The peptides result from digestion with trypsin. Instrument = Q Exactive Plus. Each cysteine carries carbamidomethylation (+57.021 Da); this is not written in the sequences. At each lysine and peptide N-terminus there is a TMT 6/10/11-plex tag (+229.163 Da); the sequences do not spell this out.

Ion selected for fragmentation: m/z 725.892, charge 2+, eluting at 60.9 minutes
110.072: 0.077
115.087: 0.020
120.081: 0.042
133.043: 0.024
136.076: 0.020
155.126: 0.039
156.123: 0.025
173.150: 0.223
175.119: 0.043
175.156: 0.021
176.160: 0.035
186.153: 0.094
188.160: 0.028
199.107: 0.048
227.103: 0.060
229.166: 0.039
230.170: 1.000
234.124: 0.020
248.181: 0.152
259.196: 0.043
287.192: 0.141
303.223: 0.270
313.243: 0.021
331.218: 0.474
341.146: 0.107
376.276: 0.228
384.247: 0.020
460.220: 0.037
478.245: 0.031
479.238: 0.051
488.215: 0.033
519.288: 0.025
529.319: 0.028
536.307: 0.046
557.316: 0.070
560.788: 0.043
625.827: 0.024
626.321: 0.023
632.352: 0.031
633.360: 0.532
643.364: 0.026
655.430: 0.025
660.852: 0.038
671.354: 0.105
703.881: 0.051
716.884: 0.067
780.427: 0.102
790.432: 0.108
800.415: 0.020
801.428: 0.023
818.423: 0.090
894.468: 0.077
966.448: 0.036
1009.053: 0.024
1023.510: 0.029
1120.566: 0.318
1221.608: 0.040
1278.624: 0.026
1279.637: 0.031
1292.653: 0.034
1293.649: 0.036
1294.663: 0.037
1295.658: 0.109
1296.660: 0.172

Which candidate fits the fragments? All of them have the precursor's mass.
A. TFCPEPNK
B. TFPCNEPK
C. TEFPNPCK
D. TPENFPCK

D - TPENFPCK. Matching b and y ions: 4 for A, 4 for B, 7 for C and 12 for D.

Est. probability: 0.99
Marked peaks:
* 376.276 = y1
* 536.307 = y2
* 633.360 = y3
* 780.427 = y4
* 894.468 = y5
* 1023.510 = y6
* 1120.566 = y7
* 560.788 = y7++
* 331.218 = b1
* 557.316 = b3
* 671.354 = b4
* 818.423 = b5
* 800.415 = b5-H2O
* 303.223 = a1
* 529.319 = a3
* 643.364 = a4
* 790.432 = a5
* 716.884 = parent-H2O++
* 199.107 = PE-CO internal
* 227.103 = PE internal
* 341.146 = PEN internal
* 488.215 = PENF internal
* 120.081 = imm F
* 133.043 = imm C(cam)
* 230.170 = whole tag